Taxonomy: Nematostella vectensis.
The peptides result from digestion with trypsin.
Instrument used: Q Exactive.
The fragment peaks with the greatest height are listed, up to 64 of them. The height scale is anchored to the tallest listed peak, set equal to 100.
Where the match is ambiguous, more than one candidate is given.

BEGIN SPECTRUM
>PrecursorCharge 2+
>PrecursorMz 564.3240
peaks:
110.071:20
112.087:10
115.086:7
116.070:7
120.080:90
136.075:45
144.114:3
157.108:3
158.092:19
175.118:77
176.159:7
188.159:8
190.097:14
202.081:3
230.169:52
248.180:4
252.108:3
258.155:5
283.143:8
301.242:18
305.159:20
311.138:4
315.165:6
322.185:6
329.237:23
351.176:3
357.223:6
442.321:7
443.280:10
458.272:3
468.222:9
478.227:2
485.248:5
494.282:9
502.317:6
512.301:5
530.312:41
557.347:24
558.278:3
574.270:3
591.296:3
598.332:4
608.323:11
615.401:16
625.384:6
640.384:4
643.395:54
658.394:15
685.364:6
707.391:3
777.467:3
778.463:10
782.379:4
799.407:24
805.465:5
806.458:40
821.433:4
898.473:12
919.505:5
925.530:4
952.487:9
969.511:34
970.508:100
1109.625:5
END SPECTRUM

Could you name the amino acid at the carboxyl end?
Arginine (R)

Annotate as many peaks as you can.
- y1 +R, 175.118
- y2 +F, 322.185
- y3 +Y, 485.248
- y4 +L, 598.332
- y5 +S, 685.364
- y6 +N, 799.407
- b1 +[TMT6plex]-V, 329.237
- b2 +N, 443.280
- b3 +S, 530.312
- b4 +L, 643.395
- b5 +Y, 806.458
- y1-H2O, 157.108
- y1-NH3, 158.092
- y2-NH3, 305.159
- y3-NH3, 468.222
- y6-NH3, 782.379
- b3-H2O, 512.301
- b4-H2O, 625.384
- a1, 301.242
- a3, 502.317
- a4, 615.401
- a5, 778.463
- internal-NS, 202.081
- internal-YF-CO, 283.143
- internal-YF, 311.138
- internal-NSL, 315.165
- internal-NSLY, 478.227
- Imm-R-NH3, 112.087
- Imm-F, 120.080
- Imm-Y, 136.075
- cleaved tag, 230.169

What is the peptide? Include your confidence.
[TMT6plex]-VNSLYFR - very strong, 99%

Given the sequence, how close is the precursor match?
Since the calculated m/z is 564.3242, the error works out to -0.3 ppm.

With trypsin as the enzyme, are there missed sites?
Zero missed sites.